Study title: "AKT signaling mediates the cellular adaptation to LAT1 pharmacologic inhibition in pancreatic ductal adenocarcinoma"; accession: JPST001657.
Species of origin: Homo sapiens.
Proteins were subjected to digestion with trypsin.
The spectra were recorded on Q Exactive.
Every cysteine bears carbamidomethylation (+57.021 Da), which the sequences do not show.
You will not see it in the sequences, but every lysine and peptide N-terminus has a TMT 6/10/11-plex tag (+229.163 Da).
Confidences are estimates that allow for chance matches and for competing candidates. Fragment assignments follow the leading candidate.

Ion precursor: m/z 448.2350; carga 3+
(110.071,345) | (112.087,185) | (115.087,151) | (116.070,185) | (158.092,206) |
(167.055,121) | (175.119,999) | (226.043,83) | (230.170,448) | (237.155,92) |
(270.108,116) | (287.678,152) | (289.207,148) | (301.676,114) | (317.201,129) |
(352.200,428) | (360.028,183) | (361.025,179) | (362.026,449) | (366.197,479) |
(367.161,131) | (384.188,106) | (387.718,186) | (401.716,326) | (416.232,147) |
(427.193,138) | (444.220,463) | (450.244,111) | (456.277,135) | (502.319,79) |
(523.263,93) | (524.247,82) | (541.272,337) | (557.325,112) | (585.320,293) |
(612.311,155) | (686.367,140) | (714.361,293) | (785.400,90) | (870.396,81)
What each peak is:
m/z 175.119: y1 +R
m/z 444.220: y4 +PGD
m/z 541.272: y5 +P
m/z 612.311: y6 +A
m/z 870.396: y8 +EE
m/z 317.201: b1 +S
m/z 237.155: b2²⁺ +R
m/z 301.676: b3²⁺ +E
m/z 366.197: b4²⁺ +E
m/z 401.716: b5²⁺ +A
m/z 450.244: b6²⁺ +P
m/z 158.092: y1-NH3
m/z 427.193: y4-NH3
m/z 523.263: y5-H2O
m/z 524.247: y5-NH3
m/z 456.277: b2-NH3
m/z 585.320: b3-NH3
m/z 714.361: b4-NH3
m/z 785.400: b5-NH3
m/z 289.207: a1
m/z 270.108: internal PGD
m/z 367.161: internal PPGD
m/z 112.087: R-NH3 immonium
m/z 230.170: whole tag
Sequence: SREEAPPGDR
Probability: 0.99
Other possibilities: none
Formula: C52[13C]4H92N17[15N]O20
Calculated monoisotopic mass: 1341.6840 Da
Precursor mass error: -0.6 ppm
Matched intensity: 65%
Bonds covered: 7 of 9
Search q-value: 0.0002